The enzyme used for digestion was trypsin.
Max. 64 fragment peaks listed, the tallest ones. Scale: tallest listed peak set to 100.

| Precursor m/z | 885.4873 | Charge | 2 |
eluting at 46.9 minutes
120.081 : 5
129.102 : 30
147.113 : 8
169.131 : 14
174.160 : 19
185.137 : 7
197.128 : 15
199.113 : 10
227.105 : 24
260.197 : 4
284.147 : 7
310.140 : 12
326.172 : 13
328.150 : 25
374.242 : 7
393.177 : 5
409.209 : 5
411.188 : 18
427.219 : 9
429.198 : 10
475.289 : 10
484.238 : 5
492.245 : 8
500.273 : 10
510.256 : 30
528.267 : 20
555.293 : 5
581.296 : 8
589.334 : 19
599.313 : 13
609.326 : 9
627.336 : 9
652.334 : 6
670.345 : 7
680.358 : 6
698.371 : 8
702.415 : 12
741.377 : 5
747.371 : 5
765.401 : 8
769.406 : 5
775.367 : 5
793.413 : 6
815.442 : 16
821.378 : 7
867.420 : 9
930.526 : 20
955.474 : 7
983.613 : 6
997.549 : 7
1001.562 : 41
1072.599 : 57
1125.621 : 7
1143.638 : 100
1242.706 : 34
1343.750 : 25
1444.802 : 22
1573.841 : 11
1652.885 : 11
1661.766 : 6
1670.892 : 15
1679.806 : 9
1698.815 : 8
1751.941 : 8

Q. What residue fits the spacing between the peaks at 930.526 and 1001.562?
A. That is a gap of 71.036, so it matches alanine (A) (residue mass 71.037).

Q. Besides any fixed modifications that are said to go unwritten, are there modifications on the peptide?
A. No modifications to list.

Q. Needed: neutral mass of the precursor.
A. 1768.960 Da = 2 × (m/z − 1.00728).

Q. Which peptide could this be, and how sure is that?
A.
1) VPETTVAAADLLNTNIK (99%)

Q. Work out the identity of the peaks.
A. 147.113 = y_1, 260.197 = y_2, 374.242 = y_3, 475.289 = y_4, 589.334 = y_5, 702.415 = y_6, 930.526 = y_8, 1001.562 = y_9, 1072.599 = y_10, 1143.638 = y_11, 1242.706 = y_12, 1343.750 = y_13, 1444.802 = y_14, 1573.841 = y_15, 1670.892 = y_16, 197.128 = b_2, 326.172 = b_3, 427.219 = b_4, 528.267 = b_5, 627.336 = b_6, 698.371 = b_7, 769.406 = b_8, 955.474 = b_10, 129.102 = y_1-H2O, 1125.621 = y_11-H2O, 1652.885 = y_16-H2O, 409.209 = b_4-H2O, 510.256 = b_5-H2O, 609.326 = b_6-H2O, 680.358 = b_7-H2O, 169.131 = a_2, 500.273 = a_5, 227.105 = int(PE), 310.140 = int(PET-H2O), 328.150 = int(PET), 429.198 = int(PETT)